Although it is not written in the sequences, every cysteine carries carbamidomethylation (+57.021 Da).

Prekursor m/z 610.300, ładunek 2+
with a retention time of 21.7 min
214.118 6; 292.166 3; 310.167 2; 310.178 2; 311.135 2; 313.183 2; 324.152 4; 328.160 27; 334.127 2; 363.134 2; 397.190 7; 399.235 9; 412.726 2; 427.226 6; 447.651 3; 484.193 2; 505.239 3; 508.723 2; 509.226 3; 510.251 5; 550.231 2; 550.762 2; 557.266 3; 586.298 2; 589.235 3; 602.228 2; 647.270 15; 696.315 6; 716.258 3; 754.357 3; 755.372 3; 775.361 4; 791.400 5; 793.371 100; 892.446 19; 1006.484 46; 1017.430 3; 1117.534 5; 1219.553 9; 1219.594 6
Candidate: NVNVPGEAEYK
How sure: 99%
Competing matches: none
Mods: none
Chemical formula: C53H82N14O19
Monoisotopic mass: 1218.5881 Da
Bonds covered: 6 of 10
From protein: Thioredoxin reductase (CCNA_03013, A0A0H3CAI8)
Protein positions: 327-337
Species: Caulobacter vibrioides
Observed mass: 1218.585 Da
Order taken from the database: N1-V2, G6-E7, A8-E9, Y10-K11
Fragment assignments: 793.371 -> y7, 1006.484 -> y9, 328.160 -> b3, 892.446 -> y8, 647.270 -> PGEAEY internal, 399.235 -> a4, 397.190 -> y7^2, 427.226 -> b4, 1219.594 -> precursor, 696.315 -> y6, 214.118 -> b2, 510.251 -> y4, 775.361 -> y7-18, 292.166 -> y2-18, 310.178 -> y2, 311.135 -> b3-17

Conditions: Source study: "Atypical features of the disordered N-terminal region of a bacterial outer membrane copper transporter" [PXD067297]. The sample material stems from Caulobacter vibrioides NA1000. Conditions of this sample: strain: NA1000; medium: PYE. Protease: trypsin. Note that the instrument was timsTOF Pro.